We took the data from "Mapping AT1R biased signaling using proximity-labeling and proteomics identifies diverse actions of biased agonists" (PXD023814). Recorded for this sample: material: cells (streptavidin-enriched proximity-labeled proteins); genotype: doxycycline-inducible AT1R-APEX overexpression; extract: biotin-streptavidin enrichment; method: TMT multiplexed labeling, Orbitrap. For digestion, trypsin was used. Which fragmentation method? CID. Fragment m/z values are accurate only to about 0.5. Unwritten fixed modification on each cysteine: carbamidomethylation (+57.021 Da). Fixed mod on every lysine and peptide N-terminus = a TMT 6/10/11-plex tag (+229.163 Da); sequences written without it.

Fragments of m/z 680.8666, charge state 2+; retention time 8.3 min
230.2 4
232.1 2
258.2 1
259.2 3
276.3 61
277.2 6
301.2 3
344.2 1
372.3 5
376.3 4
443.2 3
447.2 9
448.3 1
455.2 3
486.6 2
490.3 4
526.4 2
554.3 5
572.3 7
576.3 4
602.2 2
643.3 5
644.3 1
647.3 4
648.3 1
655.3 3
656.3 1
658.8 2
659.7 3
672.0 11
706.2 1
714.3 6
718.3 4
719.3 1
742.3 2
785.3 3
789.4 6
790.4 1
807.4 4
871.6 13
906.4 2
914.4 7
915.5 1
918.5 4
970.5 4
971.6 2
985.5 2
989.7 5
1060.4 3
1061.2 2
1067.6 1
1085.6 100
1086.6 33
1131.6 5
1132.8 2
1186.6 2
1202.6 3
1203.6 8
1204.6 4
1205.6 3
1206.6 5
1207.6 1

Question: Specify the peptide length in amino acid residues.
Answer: It contains 10 residues.

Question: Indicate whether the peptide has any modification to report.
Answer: No modifications to list.

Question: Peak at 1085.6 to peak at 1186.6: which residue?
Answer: The spacing comes out at 101.0. That corresponds to threonine (T), residue mass 101.0.

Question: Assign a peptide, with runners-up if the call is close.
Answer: PQVTSEVDTR, probability 0.99

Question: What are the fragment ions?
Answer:
* 1085.6 = b8
* 276.3 = y2
* 1086.6 = b8 M+1
* 871.6 = b6
* 672.0 = precursor-H2O 2+
* 789.4 = y7-H2O
* 554.3 = b3
* 970.5 = b7
* 807.4 = y7
* 490.3 = y4
* 455.2 = b2
* 655.3 = b4
* 259.2 = y2-NH3
* 1186.6 = b9
* 971.6 = b7 M+1
* 656.3 = b4 M+1

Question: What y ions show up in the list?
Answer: y2, y4 and y7.

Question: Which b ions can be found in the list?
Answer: b2, b3, b4, b6, b7, b8 and b9.